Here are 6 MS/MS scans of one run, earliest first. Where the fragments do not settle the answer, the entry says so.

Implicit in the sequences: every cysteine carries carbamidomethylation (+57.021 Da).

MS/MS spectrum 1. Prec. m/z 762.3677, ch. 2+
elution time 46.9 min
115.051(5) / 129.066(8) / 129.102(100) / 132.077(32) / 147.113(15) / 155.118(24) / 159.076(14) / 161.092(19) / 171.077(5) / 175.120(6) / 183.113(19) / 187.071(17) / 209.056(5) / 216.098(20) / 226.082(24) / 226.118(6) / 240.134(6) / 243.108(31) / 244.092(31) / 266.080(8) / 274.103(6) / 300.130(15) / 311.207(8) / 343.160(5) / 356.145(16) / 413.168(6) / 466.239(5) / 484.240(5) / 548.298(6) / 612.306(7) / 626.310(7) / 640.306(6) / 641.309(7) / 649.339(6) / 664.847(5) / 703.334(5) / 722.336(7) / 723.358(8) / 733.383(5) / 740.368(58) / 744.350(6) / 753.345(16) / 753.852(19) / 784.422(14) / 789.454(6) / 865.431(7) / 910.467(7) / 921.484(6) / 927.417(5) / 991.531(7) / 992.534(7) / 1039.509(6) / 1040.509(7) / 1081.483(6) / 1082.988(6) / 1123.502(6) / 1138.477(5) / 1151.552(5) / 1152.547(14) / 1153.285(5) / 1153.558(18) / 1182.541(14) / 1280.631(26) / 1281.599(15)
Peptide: NQGACAMQSTGIRK as its M+2 isotope, probability 85%
What each peak is: y_1-H2O (129.102) | y_1 (147.113) | b_2-NH3 (226.082) | b_2 (243.108) | b_3 (300.130) | y_12^2 (640.306) | y_7 (789.454) | y_9 (991.531) | y_9 13C (992.534) | y_10 (1151.552) | y_10 13C (1152.547) | y_10 13C2 (1153.558)

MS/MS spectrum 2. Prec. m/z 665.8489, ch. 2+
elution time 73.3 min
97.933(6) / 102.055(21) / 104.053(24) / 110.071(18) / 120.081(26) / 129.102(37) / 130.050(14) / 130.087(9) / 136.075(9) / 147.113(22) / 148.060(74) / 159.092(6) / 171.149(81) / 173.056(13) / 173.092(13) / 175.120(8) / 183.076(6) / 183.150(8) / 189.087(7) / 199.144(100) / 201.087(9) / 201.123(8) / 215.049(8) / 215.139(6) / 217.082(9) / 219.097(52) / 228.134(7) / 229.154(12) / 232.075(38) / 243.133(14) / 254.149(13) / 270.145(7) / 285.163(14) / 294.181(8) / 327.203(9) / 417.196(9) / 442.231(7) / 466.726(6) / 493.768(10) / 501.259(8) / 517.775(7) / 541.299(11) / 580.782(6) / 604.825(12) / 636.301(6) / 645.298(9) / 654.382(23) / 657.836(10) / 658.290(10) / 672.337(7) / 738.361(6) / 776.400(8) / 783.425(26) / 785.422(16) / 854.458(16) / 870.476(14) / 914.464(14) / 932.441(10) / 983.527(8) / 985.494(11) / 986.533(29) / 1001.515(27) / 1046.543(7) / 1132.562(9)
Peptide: VVMPTKDVIEAE, probability 70%
What each peak is: Imm-E (102.055) | Imm-M (104.053) | y_1-H2O (130.050) | y_1 (148.060) | a_2 (171.149) | b_2 (199.144) | y_2-H2O (201.087) | y_2 (219.097) | int(PTK) (327.203) | int(PTKD) (442.231) | y_9^2 (501.259) | int(PTKDV) (541.299) | int(PTKDVI) (654.382) | b_8 (870.476) | y_9 (1001.515) | y_10 (1132.562)

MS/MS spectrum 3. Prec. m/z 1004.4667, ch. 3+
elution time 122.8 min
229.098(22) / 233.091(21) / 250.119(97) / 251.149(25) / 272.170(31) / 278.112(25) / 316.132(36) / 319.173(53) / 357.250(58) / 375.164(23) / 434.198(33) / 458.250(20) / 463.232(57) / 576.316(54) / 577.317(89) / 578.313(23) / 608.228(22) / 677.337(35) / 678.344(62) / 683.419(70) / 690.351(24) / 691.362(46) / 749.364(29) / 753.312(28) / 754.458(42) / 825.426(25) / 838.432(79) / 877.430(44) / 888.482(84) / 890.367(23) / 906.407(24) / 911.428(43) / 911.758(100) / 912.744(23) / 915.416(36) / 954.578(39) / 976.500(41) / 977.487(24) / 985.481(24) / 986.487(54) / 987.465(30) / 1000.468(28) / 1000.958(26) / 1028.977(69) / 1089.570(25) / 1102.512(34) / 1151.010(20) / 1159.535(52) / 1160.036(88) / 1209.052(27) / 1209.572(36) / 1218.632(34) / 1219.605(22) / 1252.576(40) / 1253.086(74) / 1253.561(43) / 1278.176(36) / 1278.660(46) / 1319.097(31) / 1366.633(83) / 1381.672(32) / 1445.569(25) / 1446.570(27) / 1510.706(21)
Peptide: NYPMSVNFGGIGTIIGHEMTHGFDDSGR as its M+2 isotope, probability 99%
What each peak is: a_2 (250.119) | b_2 (278.112) | int(PMS) (316.132) | y_3 (319.173) | b_3 (375.164) | y_4 (434.198) | y_7 (753.312) | y_8 (890.367) | y_17-H2O^2 (906.407) | y_17^2 (915.416) | y_19^2 (1000.468) | b_19-H2O^2 (1000.958) | y_20^2 (1028.977) | y_21^2 (1102.512) | y_22-NH3^2 (1151.010) | y_22^2 (1159.535) | y_22^2 13C (1160.036) | y_23^2 (1209.052) | y_24^2 (1252.576) | y_24^2 13C (1253.086) | y_26^2 (1366.633) | y_13 (1445.569) | y_13 13C (1446.570)

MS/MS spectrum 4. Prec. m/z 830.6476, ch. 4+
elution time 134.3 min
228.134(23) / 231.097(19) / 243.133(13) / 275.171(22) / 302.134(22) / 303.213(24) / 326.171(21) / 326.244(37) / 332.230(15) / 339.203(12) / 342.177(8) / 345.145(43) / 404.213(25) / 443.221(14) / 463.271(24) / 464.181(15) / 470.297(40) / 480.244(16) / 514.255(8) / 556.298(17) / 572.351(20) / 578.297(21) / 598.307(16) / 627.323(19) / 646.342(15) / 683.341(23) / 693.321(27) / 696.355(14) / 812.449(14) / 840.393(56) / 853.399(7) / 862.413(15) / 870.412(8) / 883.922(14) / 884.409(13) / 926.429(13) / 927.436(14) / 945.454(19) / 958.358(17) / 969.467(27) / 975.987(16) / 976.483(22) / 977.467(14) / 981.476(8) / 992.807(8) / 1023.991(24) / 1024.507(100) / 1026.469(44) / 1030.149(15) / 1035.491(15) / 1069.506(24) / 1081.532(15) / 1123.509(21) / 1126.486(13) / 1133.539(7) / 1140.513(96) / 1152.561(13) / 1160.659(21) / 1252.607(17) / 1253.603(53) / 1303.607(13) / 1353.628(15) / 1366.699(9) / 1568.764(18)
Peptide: LTEAANLSDRFFTEQDNLLNWFDDMKGK as its M+1 isotope, probability 85%; else LTEAAN[+0.9840]LSDRFFTEQDNLLNWFDDMKGK, probability 5%
Either deamidation, or the instrument picked a heavier isotope.
What each peak is (best match): int(NL) (228.134) | int(TE) (231.097) | int(TEA) (302.134) | b_3-H2O (326.171) | y_3 (332.230) | y_4 (463.271) | y_5 (578.297) | b_12^2 (683.341) | y_6 (693.321) | b_7-NH3 (696.355) | y_7 (840.393) | b_15-H2O^2 (853.399) | b_15^2 (862.413) | y_16^2 (977.467) | b_18-H2O^2 (1024.507) | y_8 (1026.469) | y_26^3 (1035.491) | b_19-NH3^2 (1081.532) | y_9-NH3 (1123.509) | y_9 (1140.513) | y_10 (1253.603) | y_21^2 (1303.607) | y_11 (1366.699)

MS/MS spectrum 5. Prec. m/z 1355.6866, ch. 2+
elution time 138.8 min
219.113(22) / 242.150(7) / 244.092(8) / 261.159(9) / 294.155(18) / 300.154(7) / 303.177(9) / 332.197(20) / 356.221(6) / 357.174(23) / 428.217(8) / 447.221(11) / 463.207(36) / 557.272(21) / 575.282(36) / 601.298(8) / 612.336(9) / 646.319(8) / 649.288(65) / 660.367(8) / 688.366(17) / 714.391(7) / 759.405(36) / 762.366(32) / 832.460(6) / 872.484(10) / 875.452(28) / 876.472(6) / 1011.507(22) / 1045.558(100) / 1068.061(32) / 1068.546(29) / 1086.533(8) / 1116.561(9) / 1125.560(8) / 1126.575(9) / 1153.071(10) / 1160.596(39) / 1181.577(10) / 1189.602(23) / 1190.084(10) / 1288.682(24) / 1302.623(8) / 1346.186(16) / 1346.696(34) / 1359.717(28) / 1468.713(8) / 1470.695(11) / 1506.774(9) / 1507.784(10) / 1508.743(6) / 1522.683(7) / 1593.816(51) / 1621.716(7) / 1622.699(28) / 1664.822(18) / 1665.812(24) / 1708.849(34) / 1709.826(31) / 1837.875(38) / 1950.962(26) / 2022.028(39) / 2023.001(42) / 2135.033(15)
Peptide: FAIQDIAIEDSFAKDGLLLWCQR as its M+1 isotope, probability 99%
What each peak is: b_2 (219.113) | int(IQ) (242.150) | int(QD) (244.092) | int(DIA) (300.154) | y_2 (303.177) | b_3 (332.197) | int(IQD) (357.174) | int(AIQD) (428.217) | y_3 (463.207) | b_5-H2O (557.272) | b_5 (575.282) | y_4 (649.288) | a_6 (660.367) | b_6 (688.366) | b_7 (759.405) | y_5 (762.366) | b_8 (872.484) | y_6 (875.452) | y_17^2 (1011.507) | y_8 (1045.558) | y_18^2 (1068.061) | b_10 (1116.561) | y_19^2 (1125.560) | y_9 (1160.596) | y_20^2 (1189.602) | y_10 (1288.682) | p-H2O^2 (1346.186) | p-NH3^2 (1346.696) | y_11 (1359.717) | y_12 (1506.774) | y_12 13C (1507.784) | y_13 (1593.816) | b_15 (1664.822) | b_15 13C (1665.812) | y_14 (1708.849) | y_15 (1837.875) | y_16 (1950.962) | y_17 (2022.028)

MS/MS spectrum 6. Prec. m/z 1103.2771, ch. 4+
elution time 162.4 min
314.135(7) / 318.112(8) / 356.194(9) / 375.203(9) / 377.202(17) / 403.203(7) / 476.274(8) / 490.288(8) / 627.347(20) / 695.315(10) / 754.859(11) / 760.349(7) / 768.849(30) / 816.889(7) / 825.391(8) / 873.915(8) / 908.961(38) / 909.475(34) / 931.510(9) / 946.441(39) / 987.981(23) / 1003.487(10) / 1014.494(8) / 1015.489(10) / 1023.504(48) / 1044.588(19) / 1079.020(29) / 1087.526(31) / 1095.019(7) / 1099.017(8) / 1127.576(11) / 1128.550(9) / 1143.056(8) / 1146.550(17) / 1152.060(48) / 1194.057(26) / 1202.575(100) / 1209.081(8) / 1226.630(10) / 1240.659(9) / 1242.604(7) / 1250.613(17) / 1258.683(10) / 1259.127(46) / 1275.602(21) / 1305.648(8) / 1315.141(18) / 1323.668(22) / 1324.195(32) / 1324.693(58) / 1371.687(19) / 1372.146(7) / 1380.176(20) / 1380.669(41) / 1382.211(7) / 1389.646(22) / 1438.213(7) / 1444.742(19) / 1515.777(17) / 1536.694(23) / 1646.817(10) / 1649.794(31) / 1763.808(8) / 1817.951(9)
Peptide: TETYGLSAHSVENFLNQLTEQANDVMAGFLEENKHLTEK as its M+2 isotope, probability 75%; else TETYGLSAHSVENFLN[+0.9840]QLTEQANDVMAGFLEENKHLTEK as its M+1 isotope, probability 15%; else TETYGLSAHSVENFLNQ[+0.9840]LTEQANDVMAGFLEENKHLTEK as its M+1 isotope, probability 5%
Either deamidation, or the instrument picked a heavier isotope.
What each peak is (best match): b_3-H2O (314.135) | int(LNQ) (356.194) | int(NFL) (375.203) | y_3 (377.202) | y_4 (490.288) | y_5 (627.347) | b_13^2 (695.315) | b_14-NH3^2 (760.349) | b_14^2 (768.849) | b_15-NH3^2 (816.889) | b_15^2 (825.391) | b_16-NH3^2 (873.915) | b_17^2 (946.441) | y_17^2 (987.981) | y_18-H2O^2 (1014.494) | y_18^2 (1023.504) | y_19-NH3^2 (1079.020) | y_19^2 (1087.526) | y_9 (1127.576) | b_11-H2O (1128.550) | y_20-H2O^2 (1143.056) | b_11 (1146.550) | y_20^2 (1152.060) | y_21-NH3^2 (1194.057) | y_21^2 (1202.575) | b_22-NH3^2 (1209.081) | y_10 (1240.659) | y_22-NH3^2 (1250.613) | y_22^2 (1259.127) | b_12 (1275.602) | y_24^2 (1380.176) | y_24^2 13C (1380.669) | b_13 (1389.646) | y_12 (1444.742) | y_13 (1515.777) | b_14 (1536.694) | y_14 (1646.817) | b_15 (1649.794) | b_16 (1763.808)

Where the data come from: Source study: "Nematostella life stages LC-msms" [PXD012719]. The sample material stems from Nematostella vectensis. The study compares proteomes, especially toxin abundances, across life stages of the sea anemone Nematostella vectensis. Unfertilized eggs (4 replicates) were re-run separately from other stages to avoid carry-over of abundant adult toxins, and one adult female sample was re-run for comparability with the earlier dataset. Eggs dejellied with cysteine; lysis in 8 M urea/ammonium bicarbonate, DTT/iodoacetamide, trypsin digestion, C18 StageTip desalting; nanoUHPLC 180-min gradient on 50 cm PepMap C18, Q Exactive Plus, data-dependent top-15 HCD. Proteins were subjected to digestion with trypsin. Fragmentation was done with HCD.